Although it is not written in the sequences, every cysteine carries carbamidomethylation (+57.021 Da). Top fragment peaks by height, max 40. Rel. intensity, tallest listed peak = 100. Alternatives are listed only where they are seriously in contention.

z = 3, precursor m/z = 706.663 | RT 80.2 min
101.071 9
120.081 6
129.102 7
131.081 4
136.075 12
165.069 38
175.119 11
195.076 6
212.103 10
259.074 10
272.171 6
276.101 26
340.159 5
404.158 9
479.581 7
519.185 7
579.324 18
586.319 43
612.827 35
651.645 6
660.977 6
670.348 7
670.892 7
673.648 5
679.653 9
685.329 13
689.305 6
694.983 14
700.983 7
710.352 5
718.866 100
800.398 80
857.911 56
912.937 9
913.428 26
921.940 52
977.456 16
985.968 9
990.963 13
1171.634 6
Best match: M(+15.99)QQDYPDNFRLDFAVSR (99%)
PTMs: oxidation on M1 | Molecular formula: C92H136N26O30S | Bonds covered: 8 of 16 | Observed mass: 2116.967 Da
Peak annotations:
101.071 9 immonium Q
120.081 6 immonium F
129.102 7 ?
131.081 4 ?
136.075 12 immonium Y
165.069 38 ?
175.119 11 y1+
195.076 6 ?
212.103 10 b2-CH4SO+
259.074 10 b2-NH3+
272.171 6 ?
276.101 26 b2+
340.159 5 b3-CH4SO+
404.158 9 b3+
479.581 7 ?
519.185 7 b4+
579.324 18 y5+
586.319 43 ?
612.827 35 y10++
651.645 6 ?
660.977 6 ?
670.348 7 ?
670.892 7 ?
673.648 5 ?
679.653 9 ?
685.329 13 prec-CH4SO+++
689.305 6 ?
694.983 14 ?
700.983 7 prec-NH3+++
710.352 5 y12-NH3++
718.866 100 y12++
800.398 80 y13++
857.911 56 y14++
912.937 9 y15-H2O++
913.428 26 y15-NH3++
921.940 52 y15++
977.456 16 y16-NH3++
985.968 9 y16++
990.963 13 ?
1171.634 6 ?

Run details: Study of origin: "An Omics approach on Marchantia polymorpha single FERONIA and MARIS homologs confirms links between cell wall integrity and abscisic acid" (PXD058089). The sample was obtained from Marchantia polymorpha. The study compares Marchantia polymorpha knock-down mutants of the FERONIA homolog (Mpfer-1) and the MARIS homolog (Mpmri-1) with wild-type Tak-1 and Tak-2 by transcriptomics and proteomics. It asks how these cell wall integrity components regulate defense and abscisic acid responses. Sample details: run type: fraction series; material: thallus with rhizoids; pooled conditions: Tak-1, Tak-2, Mpfer-1, Mpmri-1; extract: strong cation exchange fractionation; fraction: SCX fraction 8. Cleaved with trypsin. MS2 spectra: HCD, acquired on Q Exactive Plus.